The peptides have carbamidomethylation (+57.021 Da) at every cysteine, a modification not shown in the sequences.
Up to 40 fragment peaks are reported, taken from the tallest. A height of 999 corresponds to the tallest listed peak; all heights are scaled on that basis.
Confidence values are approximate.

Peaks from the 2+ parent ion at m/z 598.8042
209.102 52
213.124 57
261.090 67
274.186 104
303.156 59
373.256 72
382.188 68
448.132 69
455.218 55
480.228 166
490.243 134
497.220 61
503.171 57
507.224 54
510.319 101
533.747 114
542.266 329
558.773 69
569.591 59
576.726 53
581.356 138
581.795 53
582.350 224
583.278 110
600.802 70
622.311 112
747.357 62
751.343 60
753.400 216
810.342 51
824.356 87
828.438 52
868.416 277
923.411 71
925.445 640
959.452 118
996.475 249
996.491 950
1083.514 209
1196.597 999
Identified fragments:
* 274.19 = y2 +VR
* 373.26 = y3 +V
* 510.32 = y4 +H
* 581.36 = y5 +A
* 753.40 = y7 +GD
* 868.42 = y8 +D
* 925.45 = y9 +G
* 996.49 = y10 +A
* 1083.51 = y11 +S
* 542.27 = y11 2+
* 824.36 = b9
* 923.41 = b10 +V
* 490.24 = y10-NH3 2+
* 533.75 = y11-NH3 2+
* 1196.60 = parent
* 209.10 = AH internal
Interpretation: LSAGDGDAHVVR
Chance of being right: 0.99
Modified residues: none; Formula: C49H81N17O18; Calculated mass: 1195.5945 Da; Bonds covered: 9 of 11; From protein: Ribonuclease D (CCNA_03717, A0A0H3CFR3); Position in protein: 42-53; Organism: Caulobacter vibrioides; Neutral mass: 1195.594 Da; Cleavage: one end was not made by the enzyme; Order not shown by the fragments: G6-D7, V11-R12

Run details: The sample comes from Caulobacter vibrioides NA1000. Sample details: strain: NA1000; material: whole cells. The proteins underwent trypsin digestion. The experiment used timsTOF Pro as its mass spectrometer.